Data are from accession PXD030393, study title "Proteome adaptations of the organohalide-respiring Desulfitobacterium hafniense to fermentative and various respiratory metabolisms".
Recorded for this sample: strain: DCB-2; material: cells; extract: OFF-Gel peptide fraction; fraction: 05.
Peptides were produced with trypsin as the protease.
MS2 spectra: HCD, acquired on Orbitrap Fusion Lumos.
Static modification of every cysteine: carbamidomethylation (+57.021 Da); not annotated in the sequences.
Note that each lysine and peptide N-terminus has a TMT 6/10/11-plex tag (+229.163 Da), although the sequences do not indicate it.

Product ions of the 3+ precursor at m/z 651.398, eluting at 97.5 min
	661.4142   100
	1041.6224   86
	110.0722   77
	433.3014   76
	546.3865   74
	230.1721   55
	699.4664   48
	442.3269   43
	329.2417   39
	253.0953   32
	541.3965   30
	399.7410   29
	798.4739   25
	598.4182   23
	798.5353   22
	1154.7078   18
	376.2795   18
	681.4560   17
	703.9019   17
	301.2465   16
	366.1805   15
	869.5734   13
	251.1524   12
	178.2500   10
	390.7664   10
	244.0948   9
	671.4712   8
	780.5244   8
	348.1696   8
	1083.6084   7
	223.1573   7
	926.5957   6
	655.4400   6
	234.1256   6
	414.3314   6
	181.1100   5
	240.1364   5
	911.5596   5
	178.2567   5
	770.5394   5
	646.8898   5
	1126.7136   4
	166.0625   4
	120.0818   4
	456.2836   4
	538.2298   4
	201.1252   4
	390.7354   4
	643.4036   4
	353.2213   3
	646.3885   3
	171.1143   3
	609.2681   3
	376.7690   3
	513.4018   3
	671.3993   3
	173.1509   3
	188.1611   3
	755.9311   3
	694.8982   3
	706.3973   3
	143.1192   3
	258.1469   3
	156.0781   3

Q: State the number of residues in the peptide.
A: The peptide has 15 residues.

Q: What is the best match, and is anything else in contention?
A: VIVGTVAGDLHDIGK
Posterior probability: 0.99

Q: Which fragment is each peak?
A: 376.28 [y1]; 433.30 [y2]; 546.39 [y3]; 661.41 [y4]; 798.47 [y5]; 399.74 [y5++]; 911.56 [y6]; 456.28 [y6++]; 1083.61 [y8]; 706.40 [y12++]; 755.93 [y13++]; 329.24 [b1]; 442.33 [b2]; 541.40 [b3]; 598.42 [b4]; 699.47 [b5]; 798.54 [b6]; 869.57 [b7]; 926.60 [b8]; 1041.62 [b9]; 1154.71 [b10]; 646.39 [b11++]; 703.90 [b12++]; 643.40 [y4-H2O]; 390.74 [y5-H2O++]; 681.46 [b5-H2O]; 780.52 [b6-H2O]; 694.90 [b12-H2O++]; 301.25 [a1]; 414.33 [a2]; 513.40 [a3]; 671.47 [a5]; 770.54 [a6]; 1126.71 [a10]; 143.12 [int. VA-CO]; 171.11 [int. VA]; 201.13 [int. TV]; 223.16 [int. LH-CO]; 240.14 [int. VGT-H2O]; 244.09 [int. AGD]; 251.15 [int. LH]; 253.10 [int. HD]; 258.15 [int. VGT]; 366.18 [int. DLH]; 110.07 [imm H]; 230.17 [whole tag]; 646.89 [b11++ isotope]